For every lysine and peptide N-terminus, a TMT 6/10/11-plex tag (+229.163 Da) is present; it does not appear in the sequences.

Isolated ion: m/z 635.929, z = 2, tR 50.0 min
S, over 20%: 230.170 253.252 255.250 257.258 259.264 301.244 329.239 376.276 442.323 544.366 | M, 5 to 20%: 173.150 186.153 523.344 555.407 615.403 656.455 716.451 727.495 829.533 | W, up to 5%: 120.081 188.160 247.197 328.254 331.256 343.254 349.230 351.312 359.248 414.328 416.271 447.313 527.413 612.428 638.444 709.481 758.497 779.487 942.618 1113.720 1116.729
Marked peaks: [(376.276, "y(1)"), (447.313, "y(2)"), (544.366, "y(3)"), (615.403, "y(4)"), (716.451, "y(5)"), (829.533, "y(6)"), (942.618, "y(7)"), (329.239, "b(1)"), (442.323, "b(2)"), (555.407, "b(3)"), (656.455, "b(4)"), (727.495, "b(5)"), (359.248, "y(1)-17"), (638.444, "b(4)-18"), (709.481, "b(5)-18"), (301.244, "a(1)"), (414.328, "a(2)"), (527.413, "a(3)"), (230.170, "tag ion")]
Peptide: VIITAPAK
Est. probability: 99%
Calculated mass: 1269.8426 Da
Backbone bonds with an ion: 7 of 7
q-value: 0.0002
Residues the ladder does not order: none

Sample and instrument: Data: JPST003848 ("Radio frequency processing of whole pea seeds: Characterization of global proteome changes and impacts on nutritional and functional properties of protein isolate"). Taxonomy: Lathyrus oleraceus subsp. oleraceus. Conditions of this sample: material: seed protein isolate. Enzyme: trypsin. MS instrument: Q Exactive.